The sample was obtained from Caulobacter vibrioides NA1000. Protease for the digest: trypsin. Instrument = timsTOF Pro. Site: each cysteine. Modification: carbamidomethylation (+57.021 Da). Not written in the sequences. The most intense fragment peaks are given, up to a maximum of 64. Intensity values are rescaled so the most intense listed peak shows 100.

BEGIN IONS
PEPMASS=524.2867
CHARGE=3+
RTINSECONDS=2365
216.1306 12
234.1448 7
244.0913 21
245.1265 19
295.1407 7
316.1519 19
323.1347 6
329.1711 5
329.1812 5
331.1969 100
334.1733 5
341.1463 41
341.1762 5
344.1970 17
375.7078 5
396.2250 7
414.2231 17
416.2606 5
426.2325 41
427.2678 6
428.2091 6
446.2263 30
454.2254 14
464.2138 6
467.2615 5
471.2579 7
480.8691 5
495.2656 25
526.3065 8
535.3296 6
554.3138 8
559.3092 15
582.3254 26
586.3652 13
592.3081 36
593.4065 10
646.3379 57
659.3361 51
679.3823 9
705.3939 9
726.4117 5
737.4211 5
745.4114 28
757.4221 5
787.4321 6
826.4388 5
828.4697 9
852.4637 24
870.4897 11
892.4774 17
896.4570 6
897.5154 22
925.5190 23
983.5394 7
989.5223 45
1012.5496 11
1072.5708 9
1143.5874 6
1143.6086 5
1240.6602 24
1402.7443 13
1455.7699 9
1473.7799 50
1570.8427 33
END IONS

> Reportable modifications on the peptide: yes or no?
Negative.

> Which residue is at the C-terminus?
Lysine (K)

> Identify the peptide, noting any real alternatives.
PAGDLKPFVSIDPSK
Match probability: 0.99
Other candidates: none found

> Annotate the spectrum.
234.1448	y2
331.1969	y3
446.2263	y4
559.3092	y5
646.3379	y6
745.4114	y7
892.4774	y8
989.5223	y9
495.2656	y9^2+
1402.7443	y13
1473.7799	y14
341.1463	b4
454.2254	b5
582.3254	b6
679.3823	b7
826.4388	b8
925.5190	b9
1012.5496	b10
1240.6602	b12
216.1306	y2-18
428.2091	y4-18
1455.7699	y14-18
323.1347	b4-18
554.3138	b11-18^2+
426.2325	a5
897.5154	a9
1570.8427	p
244.0913	internal AGD
245.1265	internal PF
316.1519	internal SID
334.1733	internal FVS
344.1970	internal PFV
659.3361	internal PFVSID